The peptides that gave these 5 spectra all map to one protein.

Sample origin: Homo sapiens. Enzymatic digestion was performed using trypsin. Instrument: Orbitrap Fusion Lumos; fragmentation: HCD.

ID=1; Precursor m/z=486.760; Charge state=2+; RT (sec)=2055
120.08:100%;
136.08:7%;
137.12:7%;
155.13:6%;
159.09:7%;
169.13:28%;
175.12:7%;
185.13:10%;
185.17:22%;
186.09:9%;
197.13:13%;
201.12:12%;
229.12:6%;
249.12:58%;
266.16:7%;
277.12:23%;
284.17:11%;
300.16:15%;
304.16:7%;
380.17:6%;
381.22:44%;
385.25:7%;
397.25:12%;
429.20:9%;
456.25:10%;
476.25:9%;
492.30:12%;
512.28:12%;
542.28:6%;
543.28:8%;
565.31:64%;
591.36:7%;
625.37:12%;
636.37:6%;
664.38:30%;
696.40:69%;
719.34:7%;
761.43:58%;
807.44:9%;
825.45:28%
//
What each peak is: 155.13 y1, 284.17 y2, 397.25 y3, 512.28 y4, 625.37 y5, 696.40 y6, 825.45 y7, 277.12 b2, 137.12 y1-H2O, 266.16 y2-H2O, 807.44 y7-H2O, 249.12 a2, 185.13 internal AL, 201.12 internal LD-CO, 229.12 internal LD, 300.16 internal ALD, 429.20 internal EALD, 120.08 immonium F
Potential peptides:
  FEALDIEK(+8.01) 99%

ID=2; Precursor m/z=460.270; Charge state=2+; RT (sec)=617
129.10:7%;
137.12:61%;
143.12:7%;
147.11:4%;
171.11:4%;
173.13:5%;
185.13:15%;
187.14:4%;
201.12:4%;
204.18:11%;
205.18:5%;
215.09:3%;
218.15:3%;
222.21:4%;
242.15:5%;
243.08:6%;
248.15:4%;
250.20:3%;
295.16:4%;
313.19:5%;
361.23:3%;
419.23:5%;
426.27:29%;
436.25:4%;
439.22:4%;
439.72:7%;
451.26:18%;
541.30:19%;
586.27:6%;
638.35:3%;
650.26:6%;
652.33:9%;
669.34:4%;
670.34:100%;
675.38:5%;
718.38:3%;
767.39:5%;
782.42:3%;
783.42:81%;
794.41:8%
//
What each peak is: 185.13 y1, 313.19 y2, 426.27 y3, 541.30 y4, 670.34 y5, 783.42 y6, 250.20 b2, 652.33 y5-H2O, 361.23 b3-H2O, 718.38 b6-NH3, 222.21 a2, 242.15 internal LQ
Potential peptides:
  K(+8.01)IEDLQR(+10.01) 99%

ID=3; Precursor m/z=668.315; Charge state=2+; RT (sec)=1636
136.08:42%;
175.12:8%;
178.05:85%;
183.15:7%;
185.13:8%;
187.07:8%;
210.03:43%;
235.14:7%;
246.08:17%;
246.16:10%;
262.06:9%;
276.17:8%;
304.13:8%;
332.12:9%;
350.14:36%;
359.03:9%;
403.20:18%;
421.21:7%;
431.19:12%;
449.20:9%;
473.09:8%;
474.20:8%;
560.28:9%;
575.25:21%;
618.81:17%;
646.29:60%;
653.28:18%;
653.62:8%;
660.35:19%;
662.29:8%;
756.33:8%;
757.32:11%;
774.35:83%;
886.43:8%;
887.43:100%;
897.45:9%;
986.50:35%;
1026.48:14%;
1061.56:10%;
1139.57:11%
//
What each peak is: 185.13 y1, 474.20 y3, 575.25 y4, 646.29 y5, 774.35 y6, 887.43 y7, 986.50 y8, 187.07 b2, 350.14 b3, 449.20 b4, 756.33 y6-H2O, 757.32 y6-NH3, 332.12 b3-H2O, 431.19 b4-H2O, 421.21 a4, 136.08 immonium Y
Potential peptides:
  EGYVLQATC(+57.02)ER(+10.01) 99%

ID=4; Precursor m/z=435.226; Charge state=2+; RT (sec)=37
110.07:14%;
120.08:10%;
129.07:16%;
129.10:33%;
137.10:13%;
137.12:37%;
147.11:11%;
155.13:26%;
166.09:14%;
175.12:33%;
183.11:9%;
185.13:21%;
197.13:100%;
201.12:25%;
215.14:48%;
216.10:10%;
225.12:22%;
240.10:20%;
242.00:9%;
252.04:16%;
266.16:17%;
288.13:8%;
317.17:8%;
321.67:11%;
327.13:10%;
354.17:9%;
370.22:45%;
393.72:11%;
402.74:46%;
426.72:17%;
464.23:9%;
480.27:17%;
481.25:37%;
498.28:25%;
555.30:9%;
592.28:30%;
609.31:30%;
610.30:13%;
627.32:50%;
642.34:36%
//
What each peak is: 155.13 y1, 370.22 y3, 498.28 y4, 627.32 y5, 137.12 y1-H2O, 266.16 y2-NH3, 480.27 y4-H2O, 481.25 y4-NH3, 609.31 y5-H2O, 610.30 y5-NH3, 225.12 b2-H2O, 354.17 b3-H2O, 215.14 a2
Potential peptides:
  ELEQSQK(+8.01) 99%

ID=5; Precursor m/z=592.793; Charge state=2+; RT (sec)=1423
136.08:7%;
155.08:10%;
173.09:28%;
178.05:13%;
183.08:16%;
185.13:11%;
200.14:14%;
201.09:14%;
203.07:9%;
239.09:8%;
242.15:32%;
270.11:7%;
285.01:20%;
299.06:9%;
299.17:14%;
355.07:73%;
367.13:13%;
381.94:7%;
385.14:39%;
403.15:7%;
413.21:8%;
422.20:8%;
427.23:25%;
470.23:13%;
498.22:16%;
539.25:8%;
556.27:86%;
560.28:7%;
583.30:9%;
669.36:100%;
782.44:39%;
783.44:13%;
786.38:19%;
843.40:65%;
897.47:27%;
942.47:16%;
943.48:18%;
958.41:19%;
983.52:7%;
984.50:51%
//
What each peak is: 185.13 y1, 299.17 y2, 427.23 y3, 556.27 y4, 669.36 y5, 782.44 y6, 897.47 y7, 984.50 y8, 201.09 b2, 403.15 b4, 539.25 y4-NH3, 183.08 b2-H2O, 270.11 b3-H2O, 385.14 b4-H2O, 498.22 b5-H2O, 173.09 a2, 203.07 internal SD
Potential peptides:
  EASDLLEQNR(+10.01) 99%

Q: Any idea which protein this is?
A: Myosin phosphatase Rho-interacting protein (MPRIP, Q6WCQ1).

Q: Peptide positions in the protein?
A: FEALDIEK (307-314), ELEQSQK (682-688), EASDLLEQNR (689-698), EGYVLQATCER (716-726), KIEDLQR (738-744).

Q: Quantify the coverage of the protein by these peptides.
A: The sequence coverage is 43 of 1025 residues, equal to 4%.